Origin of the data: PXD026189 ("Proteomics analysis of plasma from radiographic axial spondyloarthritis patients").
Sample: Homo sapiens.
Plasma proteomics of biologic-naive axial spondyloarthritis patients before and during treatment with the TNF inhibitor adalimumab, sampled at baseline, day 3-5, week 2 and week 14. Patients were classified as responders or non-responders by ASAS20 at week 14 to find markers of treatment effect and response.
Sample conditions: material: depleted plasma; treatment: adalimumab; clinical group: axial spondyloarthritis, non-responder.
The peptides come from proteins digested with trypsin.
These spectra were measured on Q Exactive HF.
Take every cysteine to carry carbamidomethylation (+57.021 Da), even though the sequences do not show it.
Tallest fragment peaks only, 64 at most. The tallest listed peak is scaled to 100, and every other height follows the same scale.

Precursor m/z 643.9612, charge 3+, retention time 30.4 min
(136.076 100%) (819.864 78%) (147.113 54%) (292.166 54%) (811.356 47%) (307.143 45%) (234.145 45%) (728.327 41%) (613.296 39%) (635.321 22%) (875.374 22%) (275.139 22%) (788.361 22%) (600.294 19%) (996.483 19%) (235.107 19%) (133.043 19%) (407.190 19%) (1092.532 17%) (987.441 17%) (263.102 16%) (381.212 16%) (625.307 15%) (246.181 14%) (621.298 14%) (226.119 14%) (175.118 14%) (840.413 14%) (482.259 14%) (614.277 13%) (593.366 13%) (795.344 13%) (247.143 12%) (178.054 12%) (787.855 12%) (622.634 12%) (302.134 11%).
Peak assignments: 136.076 [immonium Y], 147.113 [y1], 234.145 [y2], 235.107 [internal FS], 263.102 [internal N(+0.98)F], 275.139 [b2-NH3], 292.166 [b2], 381.212 [y3], 407.190 [b3], 482.259 [y4], 613.296 [y5], 625.307 [b5], 728.327 [y6], 787.855 [y14-CH4SO 2+], 788.361 [y14-CH4SO 2+ iso1], 811.356 [y14-NH3 2+], 819.864 [y14 2+], 875.374 [y7]
Putative peptide: YKN(+0.98)FATSNKM(+15.99)DMTFSK
Match probability: 90%
Lower-ranked matches: YKNFATSN(+0.98)KM(+15.99)DMTFSK (5%)
Positional isomers that this scan does not fully resolve.
Elemental formula: C84H128N20O28S2
Theoretical neutral mass: 1928.8648 Da
Error: -1.6 ppm
Intensity explained: 67%
Bonds covered: 10 of 15
Protein: Apolipoprotein B-100 (APOB, P04114)
Protein positions: 1578-1593
Protein's organism: Homo sapiens
Observed mass: 1928.862 Da
Order not fixed by the main ion series: Y1-K2, F4-A5, T6-K9